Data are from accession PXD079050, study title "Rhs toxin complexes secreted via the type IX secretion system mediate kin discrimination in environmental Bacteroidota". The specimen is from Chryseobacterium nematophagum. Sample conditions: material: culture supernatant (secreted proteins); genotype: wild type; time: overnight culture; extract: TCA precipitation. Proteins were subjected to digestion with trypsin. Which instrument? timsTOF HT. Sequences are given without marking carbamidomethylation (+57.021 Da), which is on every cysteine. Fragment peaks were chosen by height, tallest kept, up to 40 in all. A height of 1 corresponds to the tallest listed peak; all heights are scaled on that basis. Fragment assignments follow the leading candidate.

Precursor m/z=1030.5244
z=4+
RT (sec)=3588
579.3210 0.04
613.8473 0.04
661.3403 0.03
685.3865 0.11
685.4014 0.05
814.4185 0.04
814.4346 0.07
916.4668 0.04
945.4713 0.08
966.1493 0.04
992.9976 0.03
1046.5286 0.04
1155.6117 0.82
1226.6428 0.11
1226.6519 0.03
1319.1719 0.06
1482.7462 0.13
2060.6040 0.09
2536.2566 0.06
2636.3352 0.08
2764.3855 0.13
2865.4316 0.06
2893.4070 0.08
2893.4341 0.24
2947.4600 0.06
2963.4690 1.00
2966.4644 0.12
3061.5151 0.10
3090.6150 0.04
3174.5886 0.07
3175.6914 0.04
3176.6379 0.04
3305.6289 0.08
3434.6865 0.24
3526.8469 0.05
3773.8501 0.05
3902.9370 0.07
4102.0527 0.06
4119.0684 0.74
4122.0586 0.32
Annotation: b11^2+ at 661.3403; y6 at 685.3865; y7 at 814.4346; y8 at 945.4713; b9 at 1046.5286; y10 at 1155.6117; y11 at 1226.6428; b26^2+ at 1482.7462; b22 at 2536.2566; b24 at 2764.3855; a25 at 2865.4316; b25 at 2893.4341; b26-NH3 at 2947.4600; b27 at 3061.5151; b28 at 3174.5886; b29 at 3305.6289; b30 at 3434.6865; y31 at 3526.8469; b33 at 3773.8501; p at 4119.0684
Peptide matches:
- FSDNENLIIKFPDAEGNIKNYIVQ[Deamidated]EAPIMEPELQAK, probability 0.35
- FSDNENLIIKFPDAEGNIKN[Deamidated]YIVQEAPIMEPELQAK, probability 0.25
- FSDNENLIIKFPDAEGN[Deamidated]IKNYIVQEAPIMEPELQAK, probability 0.20
- something unlisted, probability 0.20
Localization is not certain.
Measured neutral mass: 4118.068 Da